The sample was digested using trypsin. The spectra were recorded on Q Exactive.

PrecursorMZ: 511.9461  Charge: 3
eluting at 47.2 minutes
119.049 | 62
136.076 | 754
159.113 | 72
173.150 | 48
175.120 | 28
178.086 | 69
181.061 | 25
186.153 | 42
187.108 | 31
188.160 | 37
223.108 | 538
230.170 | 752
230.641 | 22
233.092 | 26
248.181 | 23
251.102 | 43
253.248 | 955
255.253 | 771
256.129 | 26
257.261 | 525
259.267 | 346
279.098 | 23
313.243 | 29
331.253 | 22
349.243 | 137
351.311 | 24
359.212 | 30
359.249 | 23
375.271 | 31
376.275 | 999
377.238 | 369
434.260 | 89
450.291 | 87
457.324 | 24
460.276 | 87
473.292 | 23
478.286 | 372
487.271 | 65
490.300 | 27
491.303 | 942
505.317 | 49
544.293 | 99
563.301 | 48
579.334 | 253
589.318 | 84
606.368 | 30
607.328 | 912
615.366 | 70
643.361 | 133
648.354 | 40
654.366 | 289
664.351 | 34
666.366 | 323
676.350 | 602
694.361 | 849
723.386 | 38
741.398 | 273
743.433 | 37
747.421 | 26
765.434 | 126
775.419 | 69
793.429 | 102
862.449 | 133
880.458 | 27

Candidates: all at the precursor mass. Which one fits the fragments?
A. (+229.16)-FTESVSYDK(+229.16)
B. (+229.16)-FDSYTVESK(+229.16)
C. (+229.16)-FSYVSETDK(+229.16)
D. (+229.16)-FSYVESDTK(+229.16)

(+229.16)-FTESVSYDK(+229.16), option A. Matches (b and y ions) = 10 for A, 2 for B, 3 for C and 2 for D.

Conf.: 0.99
Assignments:
376.275 → y1
491.303 → y2
654.366 → y3
741.398 → y4
377.238 → b1
478.286 → b2
607.328 → b3
694.361 → b4
793.429 → b5
880.458 → b6
359.249 → y1-NH3
473.292 → y2-H2O
723.386 → y4-H2O
460.276 → b2-H2O
589.318 → b3-H2O
676.350 → b4-H2O
775.419 → b5-H2O
862.449 → b6-H2O
349.243 → a1
450.291 → a2
579.334 → a3
666.366 → a4
765.434 → a5
159.113 → internal SV-CO
187.108 → internal SV
223.108 → internal SY-CO
233.092 → internal SY-H2O
251.102 → internal SY
279.098 → internal YD
136.076 → imm. Y
230.170 → tag ion